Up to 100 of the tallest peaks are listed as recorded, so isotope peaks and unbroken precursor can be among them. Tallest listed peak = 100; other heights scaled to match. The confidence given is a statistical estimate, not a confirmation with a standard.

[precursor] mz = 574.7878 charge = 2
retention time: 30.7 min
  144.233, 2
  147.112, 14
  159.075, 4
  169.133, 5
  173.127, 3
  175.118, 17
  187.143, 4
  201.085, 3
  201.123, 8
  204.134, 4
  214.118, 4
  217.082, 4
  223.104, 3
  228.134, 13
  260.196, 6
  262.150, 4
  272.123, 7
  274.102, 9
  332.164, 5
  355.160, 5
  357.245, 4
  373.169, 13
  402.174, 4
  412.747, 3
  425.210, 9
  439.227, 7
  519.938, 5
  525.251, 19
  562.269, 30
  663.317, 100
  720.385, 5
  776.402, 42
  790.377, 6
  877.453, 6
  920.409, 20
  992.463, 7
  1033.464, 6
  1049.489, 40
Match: VGDTITHYSR (confidence 99%)
Chemical formula: C49H77N15O17; Calculated monoisotopic mass: 1147.5622 Da; Error: -1.0 ppm; Intensity explained: 73%; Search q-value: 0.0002; Neutral mass: 1147.561 Da; Order not fixed by the main ion series: none
Fragment annotation: y1 at 175.118, internal DT at 217.082, y2 at 262.150, b3 at 272.123, internal GDT at 274.102, y5(2+) at 332.164, b4-H2O at 355.160, b4 at 373.169, internal THY at 402.174, y3 at 425.210, y7(2+) at 439.227, y9(2+) at 525.251, y4 at 562.269, y5 at 663.317, y6 at 776.402, y7 at 877.453, y8 at 992.463, y9 at 1049.489

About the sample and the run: Material from Arabidopsis thaliana was analysed. The study maps the protein interaction landscape of the plant SnRK1 kinase complex in Arabidopsis. This part holds affinity purification–mass spectrometry runs of GSrhino-tagged SnRK1 subunits and interactors, expressed in cell cultures or seedlings, with some experiments using DSP cross-linking or digitonin. Proteins were subjected to digestion with trypsin.